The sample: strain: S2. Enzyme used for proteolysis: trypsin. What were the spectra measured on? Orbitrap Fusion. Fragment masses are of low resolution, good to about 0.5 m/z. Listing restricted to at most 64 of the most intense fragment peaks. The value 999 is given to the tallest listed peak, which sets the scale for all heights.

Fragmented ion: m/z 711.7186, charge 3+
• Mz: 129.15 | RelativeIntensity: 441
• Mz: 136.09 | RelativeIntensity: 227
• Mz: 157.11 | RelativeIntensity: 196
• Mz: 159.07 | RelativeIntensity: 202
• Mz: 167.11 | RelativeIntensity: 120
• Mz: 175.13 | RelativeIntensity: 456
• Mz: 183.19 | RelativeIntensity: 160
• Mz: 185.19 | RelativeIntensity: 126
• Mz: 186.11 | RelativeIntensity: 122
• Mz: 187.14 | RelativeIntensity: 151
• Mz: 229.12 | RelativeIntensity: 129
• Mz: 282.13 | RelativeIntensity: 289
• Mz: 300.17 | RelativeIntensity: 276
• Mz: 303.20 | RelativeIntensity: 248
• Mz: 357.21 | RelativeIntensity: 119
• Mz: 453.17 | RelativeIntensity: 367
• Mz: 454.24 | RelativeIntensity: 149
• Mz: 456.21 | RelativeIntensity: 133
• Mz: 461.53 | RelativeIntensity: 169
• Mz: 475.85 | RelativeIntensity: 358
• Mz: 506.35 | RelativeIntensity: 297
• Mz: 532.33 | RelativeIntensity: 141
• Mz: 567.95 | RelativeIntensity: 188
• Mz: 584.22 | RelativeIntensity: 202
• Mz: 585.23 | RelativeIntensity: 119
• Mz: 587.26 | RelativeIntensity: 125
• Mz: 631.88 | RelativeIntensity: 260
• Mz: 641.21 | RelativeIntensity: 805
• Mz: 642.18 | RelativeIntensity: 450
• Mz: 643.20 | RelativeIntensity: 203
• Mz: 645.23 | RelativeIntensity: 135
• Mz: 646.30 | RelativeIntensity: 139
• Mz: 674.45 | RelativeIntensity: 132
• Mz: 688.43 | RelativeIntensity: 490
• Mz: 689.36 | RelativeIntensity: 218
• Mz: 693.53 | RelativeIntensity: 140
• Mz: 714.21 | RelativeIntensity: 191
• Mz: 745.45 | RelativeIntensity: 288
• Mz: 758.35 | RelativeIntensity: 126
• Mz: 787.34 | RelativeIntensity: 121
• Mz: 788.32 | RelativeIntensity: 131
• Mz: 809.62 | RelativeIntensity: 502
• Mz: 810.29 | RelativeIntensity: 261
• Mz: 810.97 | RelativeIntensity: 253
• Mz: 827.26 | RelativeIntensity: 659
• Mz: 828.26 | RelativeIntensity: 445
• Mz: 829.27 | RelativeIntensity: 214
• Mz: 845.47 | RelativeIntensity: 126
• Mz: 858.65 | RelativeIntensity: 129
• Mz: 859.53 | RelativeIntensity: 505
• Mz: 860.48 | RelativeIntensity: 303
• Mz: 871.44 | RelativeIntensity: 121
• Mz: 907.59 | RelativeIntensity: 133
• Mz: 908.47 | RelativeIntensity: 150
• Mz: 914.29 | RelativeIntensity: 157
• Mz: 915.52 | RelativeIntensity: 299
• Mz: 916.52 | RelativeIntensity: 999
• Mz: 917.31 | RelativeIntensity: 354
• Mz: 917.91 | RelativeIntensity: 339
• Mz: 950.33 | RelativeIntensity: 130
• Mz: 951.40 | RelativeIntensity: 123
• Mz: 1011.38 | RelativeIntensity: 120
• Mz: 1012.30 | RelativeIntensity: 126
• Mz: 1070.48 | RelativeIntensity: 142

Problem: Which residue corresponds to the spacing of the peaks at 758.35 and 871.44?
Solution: Subtraction gives 113.09, which matches the residue mass of leucine or isoleucine (L/I) (113.08).

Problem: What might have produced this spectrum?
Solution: IAVEREDHIAQLINLDQR
Probability: 99%

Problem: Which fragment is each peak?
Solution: 175.13 -> y1 | 303.20 -> y2 | 645.23 -> y5 | 758.35 -> y6 | 871.44 -> y7 | 1070.48 -> y9 | 185.19 -> b2 | 950.33 -> b8 | 475.85 -> b8²⁺ | 532.33 -> b9²⁺ | 567.95 -> b10²⁺ | 631.88 -> b11²⁺ | 688.43 -> b12²⁺ | 858.65 -> b15²⁺ | 167.11 -> b2-H2O | 157.11 -> a2 or y1-H2O

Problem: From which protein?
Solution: Ced-12 (Ced-12, Q9VKB2, Drosophila melanogaster), residues 16 to 33.

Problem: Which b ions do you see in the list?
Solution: b2, b8, b9, b10, b11, b12 and b15.